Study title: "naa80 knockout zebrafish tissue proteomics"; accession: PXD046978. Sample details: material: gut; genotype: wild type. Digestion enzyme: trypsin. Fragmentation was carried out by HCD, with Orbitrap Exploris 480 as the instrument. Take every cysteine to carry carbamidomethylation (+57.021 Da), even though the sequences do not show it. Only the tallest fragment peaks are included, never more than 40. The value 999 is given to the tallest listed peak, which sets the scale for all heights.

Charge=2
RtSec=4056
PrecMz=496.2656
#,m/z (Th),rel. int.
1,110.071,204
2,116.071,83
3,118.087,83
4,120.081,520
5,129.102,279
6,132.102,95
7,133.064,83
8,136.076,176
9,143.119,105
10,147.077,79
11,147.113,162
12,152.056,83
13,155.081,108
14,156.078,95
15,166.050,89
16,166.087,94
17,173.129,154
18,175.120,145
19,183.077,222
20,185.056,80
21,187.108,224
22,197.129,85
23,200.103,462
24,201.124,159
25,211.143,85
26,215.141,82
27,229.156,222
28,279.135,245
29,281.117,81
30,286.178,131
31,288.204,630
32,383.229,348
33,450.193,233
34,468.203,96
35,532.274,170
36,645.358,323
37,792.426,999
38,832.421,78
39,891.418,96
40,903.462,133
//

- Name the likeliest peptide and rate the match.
  AQFLEDIR, very high, 98%

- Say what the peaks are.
  175.120 y1, 288.204 y2, 532.274 y4, 645.358 y5, 792.426 y6, 200.103 b2, 903.462 y7-NH3, 183.077 b2-NH3, 120.081 imm(F)

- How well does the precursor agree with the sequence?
  Calculated m/z: 496.2640; error: +3.2 ppm.